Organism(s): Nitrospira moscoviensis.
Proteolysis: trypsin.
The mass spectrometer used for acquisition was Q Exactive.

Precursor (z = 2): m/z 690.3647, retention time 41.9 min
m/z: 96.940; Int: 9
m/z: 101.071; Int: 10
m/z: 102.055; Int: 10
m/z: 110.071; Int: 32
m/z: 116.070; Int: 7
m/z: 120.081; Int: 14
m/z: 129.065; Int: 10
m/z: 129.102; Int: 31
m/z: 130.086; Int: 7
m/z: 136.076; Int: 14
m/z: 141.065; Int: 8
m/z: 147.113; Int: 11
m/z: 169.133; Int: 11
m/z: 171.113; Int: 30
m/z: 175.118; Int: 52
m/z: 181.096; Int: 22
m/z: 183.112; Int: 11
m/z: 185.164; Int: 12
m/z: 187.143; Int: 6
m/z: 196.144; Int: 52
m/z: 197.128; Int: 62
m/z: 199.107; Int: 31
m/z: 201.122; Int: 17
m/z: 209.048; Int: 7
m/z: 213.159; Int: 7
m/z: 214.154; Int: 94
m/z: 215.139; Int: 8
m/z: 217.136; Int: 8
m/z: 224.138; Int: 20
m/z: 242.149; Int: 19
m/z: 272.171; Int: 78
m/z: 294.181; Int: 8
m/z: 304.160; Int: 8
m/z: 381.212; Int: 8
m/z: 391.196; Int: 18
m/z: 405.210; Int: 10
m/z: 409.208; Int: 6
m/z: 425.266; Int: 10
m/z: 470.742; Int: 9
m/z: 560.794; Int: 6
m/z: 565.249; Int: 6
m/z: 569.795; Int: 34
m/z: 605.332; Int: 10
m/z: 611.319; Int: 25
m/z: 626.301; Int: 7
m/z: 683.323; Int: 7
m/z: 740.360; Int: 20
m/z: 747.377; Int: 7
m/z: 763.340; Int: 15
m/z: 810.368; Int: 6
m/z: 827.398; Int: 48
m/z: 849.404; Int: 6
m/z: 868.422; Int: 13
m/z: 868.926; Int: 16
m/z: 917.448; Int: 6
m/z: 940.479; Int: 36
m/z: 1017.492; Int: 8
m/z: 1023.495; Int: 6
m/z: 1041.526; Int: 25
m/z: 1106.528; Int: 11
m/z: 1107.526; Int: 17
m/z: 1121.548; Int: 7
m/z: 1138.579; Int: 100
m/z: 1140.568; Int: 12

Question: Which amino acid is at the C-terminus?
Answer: Arginine (R)

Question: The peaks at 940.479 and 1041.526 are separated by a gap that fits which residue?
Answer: Gap 101.047: threonine (T), residue mass 101.048.

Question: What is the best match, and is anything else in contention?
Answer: QLPTLSEGEHLR [99%]

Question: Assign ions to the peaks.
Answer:
ion	m/z
y1	175.118
y5	611.319
y6	740.360
y7	827.398
y8	940.479
y8^2	470.742
y9	1041.526
y10	1138.579
y10^2	569.795
b2	242.149
y7-NH3	810.368
y10-NH3	1121.548
y10-H2O^2	560.794
b2-H2O	224.138
a1	101.071
a2	214.154
int PT-CO	171.113
int PT-H2O	181.096
int LS-H2O	183.112
int TL-CO	187.143
int TL-H2O	197.128
int PT	199.107
int LS	201.122
int TL	215.139
imm(E)	102.055
imm(H)	110.071